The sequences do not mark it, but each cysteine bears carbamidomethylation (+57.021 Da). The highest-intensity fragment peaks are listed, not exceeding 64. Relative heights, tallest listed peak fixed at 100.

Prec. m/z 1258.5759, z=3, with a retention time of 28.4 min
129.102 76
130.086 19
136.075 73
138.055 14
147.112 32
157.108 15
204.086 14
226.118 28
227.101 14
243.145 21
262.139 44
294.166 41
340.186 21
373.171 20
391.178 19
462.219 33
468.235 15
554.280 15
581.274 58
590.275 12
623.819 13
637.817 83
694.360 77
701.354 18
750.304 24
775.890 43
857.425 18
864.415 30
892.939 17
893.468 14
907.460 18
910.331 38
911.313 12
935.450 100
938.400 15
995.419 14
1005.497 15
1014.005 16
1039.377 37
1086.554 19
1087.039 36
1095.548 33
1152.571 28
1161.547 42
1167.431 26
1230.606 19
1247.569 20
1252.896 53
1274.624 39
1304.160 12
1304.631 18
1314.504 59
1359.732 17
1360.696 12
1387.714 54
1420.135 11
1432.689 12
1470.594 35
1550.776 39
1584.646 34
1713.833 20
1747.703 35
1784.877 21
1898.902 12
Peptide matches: {"RHPYFYAPELLYYANKYNGVFQECCQAEDK": 0.99}
Chemical formula: C172H241N43O50S2
Calculated mass: 3772.7079 Da
Neutral mass: 3772.706 Da
Assignments:
y(1)-H2O: 129.102
y(1)-NH3: 130.086
Y immonium: 136.075
y(1): 147.112
int(PE): 227.101
int(NK): 243.145
y(2): 262.139
b(2): 294.166
int(PEL): 340.186
y(3)-H2O: 373.171
y(3): 391.178
y(4): 462.219
b(7)++: 468.235
b(4): 554.280
b(9)++: 581.274
y(5): 590.275
b(10)++: 637.817
b(11)++: 694.360
b(5): 701.354
y(6): 750.304
b(12)++: 775.890
b(13)++: 857.425
b(6): 864.415
b(14)++: 892.939
a(7): 907.460
y(7): 910.331
b(7): 935.450
y(15)++: 938.400
y(16)++: 995.419
b(16)-NH3++: 1005.497
b(16)++: 1014.005
y(8): 1039.377
b(17)-NH3++: 1087.039
b(17)++: 1095.548
b(18)++: 1152.571
b(9): 1161.547
y(9): 1167.431
b(20)++: 1230.606
precursor-NH3+++: 1252.896
b(10): 1274.624
y(10): 1314.504
b(11): 1387.714
y(23)++: 1420.135
b(23)++: 1432.689
y(12): 1470.594
b(12): 1550.776
y(13): 1584.646
b(13): 1713.833
y(14): 1747.703
b(14): 1784.877
b(15): 1898.902

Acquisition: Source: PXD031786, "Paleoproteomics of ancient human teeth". The sample derives from Homo sapiens. Metaproteomes of ancient human teeth from historic sites were characterised by shotgun proteomics to identify human and microbial proteins and their origins. Several teeth were each analysed as multiple sub-samples, using an iterative database search strategy. Sample conditions: material: ancient tooth. Proteins were subjected to digestion with trypsin. Recorded on Orbitrap Exploris 480.